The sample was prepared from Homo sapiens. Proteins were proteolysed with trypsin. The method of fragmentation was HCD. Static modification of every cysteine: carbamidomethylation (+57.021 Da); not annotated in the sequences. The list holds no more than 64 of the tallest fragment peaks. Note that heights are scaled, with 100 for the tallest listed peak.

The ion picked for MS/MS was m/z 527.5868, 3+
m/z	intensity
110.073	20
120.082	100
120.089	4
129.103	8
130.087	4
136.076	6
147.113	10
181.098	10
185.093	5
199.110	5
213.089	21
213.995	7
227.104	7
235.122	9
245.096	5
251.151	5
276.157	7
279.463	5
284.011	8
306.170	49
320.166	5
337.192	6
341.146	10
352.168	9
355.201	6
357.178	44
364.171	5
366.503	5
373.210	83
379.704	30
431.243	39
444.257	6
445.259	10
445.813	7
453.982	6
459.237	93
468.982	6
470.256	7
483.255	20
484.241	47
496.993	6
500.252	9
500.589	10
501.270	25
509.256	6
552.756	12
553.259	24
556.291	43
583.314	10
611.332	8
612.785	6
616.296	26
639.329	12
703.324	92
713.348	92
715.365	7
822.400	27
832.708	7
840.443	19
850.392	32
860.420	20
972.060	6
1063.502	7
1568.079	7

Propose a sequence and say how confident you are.
EPLHPM[Oxidation]FPDQPEK
Confidence: 99%

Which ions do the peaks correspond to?
120.08 Imm-F, 459.24 b4-H2O+, 713.35 y6+, 703.32 b6-H2O+, 373.21 y3+, 484.24 y4-NH3+, 357.18 y6++, 556.29 b5-H2O+, 850.39 b7-H2O+, 616.30 y5+, 501.27 y4+, 213.09 int PD, 110.07 Imm-H, 483.26 y4-H2O+, 860.42 y7+, 552.76 y9++, 445.26 int PLHP, 147.11 y1+, 341.15 int PDQ, 235.12 int HP, 352.17 b6-H2O++, 129.10 y1-H2O+, 227.10 b2+, 276.16 y2+, 355.20 y3-H2O+, 185.09 int PD-CO, 251.15 int LH, 245.10 int PM[Oxidation], 199.11 a2+, 130.09 y1-NH3+

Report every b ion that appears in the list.
b2.